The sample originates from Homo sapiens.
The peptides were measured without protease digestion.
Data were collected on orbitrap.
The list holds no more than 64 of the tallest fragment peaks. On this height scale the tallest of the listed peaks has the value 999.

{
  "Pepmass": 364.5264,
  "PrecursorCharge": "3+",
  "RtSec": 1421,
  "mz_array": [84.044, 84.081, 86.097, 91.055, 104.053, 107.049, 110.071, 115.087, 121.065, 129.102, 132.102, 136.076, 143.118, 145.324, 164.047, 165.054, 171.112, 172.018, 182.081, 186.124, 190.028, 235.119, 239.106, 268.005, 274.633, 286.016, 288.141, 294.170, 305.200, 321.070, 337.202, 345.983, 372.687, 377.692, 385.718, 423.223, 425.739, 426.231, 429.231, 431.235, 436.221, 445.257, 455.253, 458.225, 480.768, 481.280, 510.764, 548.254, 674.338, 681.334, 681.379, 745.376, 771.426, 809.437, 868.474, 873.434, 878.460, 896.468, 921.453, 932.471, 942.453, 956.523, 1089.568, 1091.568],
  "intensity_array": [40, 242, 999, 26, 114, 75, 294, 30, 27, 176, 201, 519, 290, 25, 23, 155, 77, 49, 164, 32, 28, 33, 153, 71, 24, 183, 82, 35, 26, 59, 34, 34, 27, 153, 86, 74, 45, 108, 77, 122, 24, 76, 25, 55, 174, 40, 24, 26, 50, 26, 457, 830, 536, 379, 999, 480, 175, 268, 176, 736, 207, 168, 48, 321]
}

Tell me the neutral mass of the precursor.
That works out to 1090.557 Da: (m/z − 1.00728) × 3.

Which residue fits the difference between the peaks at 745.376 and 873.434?
Taking the difference yields 128.058, in agreement with glutamine (Q), residue mass 128.059.

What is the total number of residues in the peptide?
9 residues in total.

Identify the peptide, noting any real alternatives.
AVM[Oxidation]RRDQSL (0.95)

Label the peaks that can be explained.
m/z 132.102: y1
m/z 921.453: y7
m/z 510.764: y8^2+
m/z 171.112: b2
m/z 745.376: b6
m/z 873.434: b7
m/z 956.523: y8-CH4SO
m/z 681.379: b6-CH4SO
m/z 809.437: b7-CH4SO
m/z 896.468: b8-CH4SO
m/z 942.453: b8-H2O
m/z 143.118: a2
m/z 84.044: immonium Q-NH3
m/z 86.097: immonium L/I
m/z 104.053: immonium M